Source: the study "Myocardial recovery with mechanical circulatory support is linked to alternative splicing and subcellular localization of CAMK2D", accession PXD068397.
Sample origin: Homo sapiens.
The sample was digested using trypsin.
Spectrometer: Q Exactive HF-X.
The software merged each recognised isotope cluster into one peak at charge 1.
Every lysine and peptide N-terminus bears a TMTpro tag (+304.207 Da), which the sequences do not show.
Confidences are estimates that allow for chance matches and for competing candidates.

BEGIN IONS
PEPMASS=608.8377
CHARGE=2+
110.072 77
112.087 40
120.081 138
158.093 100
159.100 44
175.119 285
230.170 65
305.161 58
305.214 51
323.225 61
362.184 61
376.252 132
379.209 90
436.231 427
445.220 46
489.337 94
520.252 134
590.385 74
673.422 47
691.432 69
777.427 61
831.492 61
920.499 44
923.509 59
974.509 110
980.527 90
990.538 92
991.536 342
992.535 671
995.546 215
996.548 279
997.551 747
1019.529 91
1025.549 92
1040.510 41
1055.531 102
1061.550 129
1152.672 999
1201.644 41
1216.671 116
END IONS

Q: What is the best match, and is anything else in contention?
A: ALTTM[Oxidation]GFR (near certain)

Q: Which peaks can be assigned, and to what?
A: 112.09 is immonium R-NH3, 120.08 is immonium F, 158.09 is y1-NH3, 175.12 is y1, 305.16 is y2-NH3, 305.21 is whole tag, 362.18 is y3-NH3, 376.25 is b1, 379.21 is y3, 489.34 is b2, 590.39 is b3, 673.42 is b4-H2O, 691.43 is b4, 777.43 is y7-CH4SO, 831.49 is b6-CH4SO, 1216.67 is precursor